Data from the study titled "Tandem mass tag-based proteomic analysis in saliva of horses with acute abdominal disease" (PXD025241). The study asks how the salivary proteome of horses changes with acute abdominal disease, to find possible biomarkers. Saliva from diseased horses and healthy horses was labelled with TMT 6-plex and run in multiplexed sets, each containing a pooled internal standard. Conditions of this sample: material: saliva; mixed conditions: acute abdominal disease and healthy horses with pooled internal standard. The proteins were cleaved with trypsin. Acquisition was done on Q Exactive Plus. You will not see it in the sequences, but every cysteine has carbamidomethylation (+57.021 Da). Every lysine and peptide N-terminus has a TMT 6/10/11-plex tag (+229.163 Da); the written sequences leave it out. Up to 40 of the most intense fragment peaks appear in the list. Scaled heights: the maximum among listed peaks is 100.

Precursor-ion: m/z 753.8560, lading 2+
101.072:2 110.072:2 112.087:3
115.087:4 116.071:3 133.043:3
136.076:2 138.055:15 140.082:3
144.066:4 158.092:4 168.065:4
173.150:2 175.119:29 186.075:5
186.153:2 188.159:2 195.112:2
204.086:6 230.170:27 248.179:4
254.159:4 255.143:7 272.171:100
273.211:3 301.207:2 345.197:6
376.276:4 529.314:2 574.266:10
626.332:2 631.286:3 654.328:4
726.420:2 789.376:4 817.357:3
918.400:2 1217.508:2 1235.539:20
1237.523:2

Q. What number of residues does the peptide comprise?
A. 11 residues in total.

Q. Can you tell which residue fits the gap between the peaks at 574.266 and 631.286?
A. The two peaks differ by 57.020; this matches glycine (G), residue mass 57.021.

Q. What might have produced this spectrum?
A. DNDGWTTTDPR - secure, 99%

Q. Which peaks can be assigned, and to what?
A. y1 +R at 175.119, y2 +P at 272.171, b1 +D at 345.197, b3 +ND at 574.266, b4 +G at 631.286, b5 +W at 817.357, b9 at 1235.539, y1-NH3 at 158.092, y2-H2O at 254.159, y2-NH3 at 255.143, a5 at 789.376, Imm-R-NH3 at 112.087, tag ion at 230.170

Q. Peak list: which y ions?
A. y1 and y2.

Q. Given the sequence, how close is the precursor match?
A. The error is +1.7 ppm, given a calculated m/z of 753.8547.

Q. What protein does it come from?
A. Fibrinogen beta chain (FGB, F6PH38), residues 415 to 425.

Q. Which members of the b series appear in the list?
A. b1, b3, b4, b5 and b9.